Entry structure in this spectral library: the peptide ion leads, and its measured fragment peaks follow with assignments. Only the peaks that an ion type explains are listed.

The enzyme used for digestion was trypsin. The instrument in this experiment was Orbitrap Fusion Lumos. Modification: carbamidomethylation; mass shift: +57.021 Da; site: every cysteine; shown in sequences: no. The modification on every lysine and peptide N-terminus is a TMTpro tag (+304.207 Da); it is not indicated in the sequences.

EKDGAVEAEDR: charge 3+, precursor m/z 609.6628
961.422 (107) (y(9))
846.394 (1000) (y(8))
769.421 (198) (b(9) 2+)
718.336 (67) (y(6))
704.900 (155) (b(8) 2+)
697.366 (141) (y(10) 2+)
669.383 (356) (b(7) 2+)
619.268 (91) (y(5))
604.861 (215) (b(6) 2+)
603.659 (67) (parent-H2O 3+)
555.326 (282) (b(5) 2+)
491.298 (290) (b(3) 2+)
490.225 (342) (y(4))
434.258 (107) (b(1))
290.146 (481) (y(2))
273.119 (91) (y(2)-NH3)
175.119 (500) (y(1))
Certainty: very strong

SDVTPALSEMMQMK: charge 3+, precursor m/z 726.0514
1204.635 (68) (b(9))
1057.582 (41) (b(8)-H2O)
988.561 (100) (b(7))
972.497 (67) (y(5))
875.477 (479) (b(6))
847.482 (42) (a(6))
841.457 (170) (y(4))
710.417 (230) (y(3))
707.388 (1000) (b(4))
693.392 (154) (y(3)-NH3)
692.406 (35) (y(3)-H2O)
689.377 (237) (b(4)-H2O)
606.341 (236) (b(3))
582.359 (501) (y(2))
507.273 (159) (b(2))
498.253 (33) (internal PALSE)
451.319 (591) (y(1))
369.212 (43) (internal VTPA)
348.121 (39) (internal SEM)
305.214 (36) (intact tag)
282.180 (72) (internal PAL)
260.106 (54) (internal MQ)
217.081 (53) (internal SE)
169.097 (98) (internal PA)
Certainty: very strong

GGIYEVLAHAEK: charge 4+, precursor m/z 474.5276
788.461 (141) (y(4))
651.399 (547) (y(3))
580.363 (262) (y(2))
532.340 (763) (b(3))
504.347 (355) (a(3))
486.793 (187) (y(6) 2+)
451.321 (197) (y(1))
430.252 (286) (y(5) 2+)
419.257 (1000) (b(2))
394.733 (438) (y(4) 2+)
362.237 (162) (b(1))
305.213 (121) (intact tag)
136.075 (713) (imm. Y)
110.071 (156) (imm. H)
Certainty: very strong

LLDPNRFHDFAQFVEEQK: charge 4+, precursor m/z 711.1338
879.964 (725) (b(12) 2+)
837.462 (444) (y(4))
815.935 (627) (b(11) 2+)
780.417 (256) (b(10) 2+)
708.420 (322) (y(3))
706.882 (453) (b(9) 2+)
646.409 (1000) (b(3))
587.313 (534) (b(12) 3+ M+1)
586.978 (404) (b(12) 3+)
579.378 (359) (y(2))
544.292 (337) (b(11) 3+)
520.614 (223) (b(10) 3+)
471.925 (279) (b(9) 3+ M+1)
471.592 (259) (b(9) 3+)
451.320 (694) (y(1))
305.214 (203) (intact tag)
120.081 (354) (imm. F)
Certainty: very strong